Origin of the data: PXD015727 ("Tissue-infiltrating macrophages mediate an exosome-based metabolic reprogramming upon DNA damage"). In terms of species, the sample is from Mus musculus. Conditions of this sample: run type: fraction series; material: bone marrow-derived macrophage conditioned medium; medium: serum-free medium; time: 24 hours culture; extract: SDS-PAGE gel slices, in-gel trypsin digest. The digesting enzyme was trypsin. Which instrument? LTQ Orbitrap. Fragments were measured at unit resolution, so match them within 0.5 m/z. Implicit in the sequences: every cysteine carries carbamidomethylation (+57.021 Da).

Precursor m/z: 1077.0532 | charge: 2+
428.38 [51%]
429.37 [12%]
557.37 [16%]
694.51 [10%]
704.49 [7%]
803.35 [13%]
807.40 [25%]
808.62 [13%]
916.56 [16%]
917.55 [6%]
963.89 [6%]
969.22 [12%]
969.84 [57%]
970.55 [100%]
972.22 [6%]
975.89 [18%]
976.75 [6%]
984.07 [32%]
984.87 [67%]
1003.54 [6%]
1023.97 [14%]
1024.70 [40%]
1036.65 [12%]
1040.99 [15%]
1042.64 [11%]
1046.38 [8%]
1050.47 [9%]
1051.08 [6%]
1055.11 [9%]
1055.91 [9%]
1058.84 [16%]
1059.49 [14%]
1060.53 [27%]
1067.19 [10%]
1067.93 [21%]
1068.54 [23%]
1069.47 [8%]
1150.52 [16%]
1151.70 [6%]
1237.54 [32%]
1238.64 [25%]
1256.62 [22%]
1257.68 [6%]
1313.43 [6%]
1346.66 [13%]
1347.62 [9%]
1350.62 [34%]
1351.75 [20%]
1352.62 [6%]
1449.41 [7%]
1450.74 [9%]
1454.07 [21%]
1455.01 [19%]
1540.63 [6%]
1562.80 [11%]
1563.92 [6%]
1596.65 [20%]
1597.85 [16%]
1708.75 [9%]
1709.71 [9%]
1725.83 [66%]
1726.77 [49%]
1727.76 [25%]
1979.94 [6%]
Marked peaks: 428.38 y4+ | 557.37 y5+ | 694.51 y6+ | 807.40 y7+ | 1036.65 y9+ | 1150.52 y10+ | 1237.54 y11+ | 1350.62 y12+ | 1562.80 y14+ | 984.07 y17++ | 704.49 b6+ | 803.35 b7+ | 916.56 b8+ | 1003.54 b9+ | 1346.66 b12+ | 1596.65 b14+ | 1725.83 b15+ | 1708.75 b15-NH3+ | 1067.93 precursor-H2O++ | 429.37 y4+ isotope | 917.55 b8+ isotope | 1151.70 y10+ isotope | 1238.64 y11+ isotope | 1347.62 b12+ isotope | 1351.75 y12+ isotope | 1563.92 y14+ isotope | 1709.71 b15-NH3+ isotope | 1726.77 b15+ isotope
Assignment: ADFKELVLSNNDLHEPGVR
Confidence in the match: confident
Modifications: none
Molecular formula: C94H149N27O31
Calculated mass: 2152.0913 Da
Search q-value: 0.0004
Protein's organism: Mus musculus